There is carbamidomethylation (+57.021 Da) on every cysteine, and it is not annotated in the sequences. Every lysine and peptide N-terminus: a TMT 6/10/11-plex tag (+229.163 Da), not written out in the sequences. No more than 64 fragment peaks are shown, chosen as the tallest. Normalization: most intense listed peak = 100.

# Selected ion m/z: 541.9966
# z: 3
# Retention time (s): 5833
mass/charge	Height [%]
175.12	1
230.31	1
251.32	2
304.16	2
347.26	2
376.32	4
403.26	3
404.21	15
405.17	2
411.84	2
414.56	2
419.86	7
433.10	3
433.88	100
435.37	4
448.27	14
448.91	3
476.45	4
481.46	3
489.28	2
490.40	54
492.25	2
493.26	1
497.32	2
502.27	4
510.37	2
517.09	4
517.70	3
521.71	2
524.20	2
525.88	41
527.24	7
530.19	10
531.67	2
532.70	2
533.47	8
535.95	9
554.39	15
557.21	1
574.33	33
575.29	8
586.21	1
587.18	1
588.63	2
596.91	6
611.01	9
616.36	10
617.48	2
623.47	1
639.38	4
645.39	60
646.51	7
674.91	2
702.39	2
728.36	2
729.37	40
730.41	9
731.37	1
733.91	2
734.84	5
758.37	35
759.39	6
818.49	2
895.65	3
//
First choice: TLTALHLAGLGATR (confident)
Formula: C69[13C]4H127N20[15N]O20; Monoisotopic mass: 1622.9671 Da; Matched intensity: 81%; Cleavages seen: 9 of 13; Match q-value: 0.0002; Taxon: Paratrimastix pyriformis; Observed mass: 1622.968 Da
Peak labels: 433.88 b6(2+), 645.39 y7, 490.40 b7(2+), 525.88 b8(2+), 729.37 b5, 758.37 y8, 574.33 y6, 554.39 b9(2+), 404.21 y4, 448.27 y9(2+), 616.36 b4, 535.95 precursor-H2O(3+), 611.01 b10(2+), 730.41 b5 13C, 575.29 y6 13C, 646.51 y7 13C, 527.24 b3-H2O, 759.39 y8 13C, 639.38 b11(2+), 895.65 y9, 405.17 y4 13C, 674.91 b12(2+), 617.48 b4 13C

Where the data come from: Organism of origin: Paratrimastix pyriformis. Recorded for this sample: material: cells; tmt channels: differential centrifugation subcellular fractions (LOPIT). Digestion enzyme: trypsin. These are CID spectra acquired on Orbitrap Fusion. Fragments were measured at unit resolution, so match them within 0.5 m/z.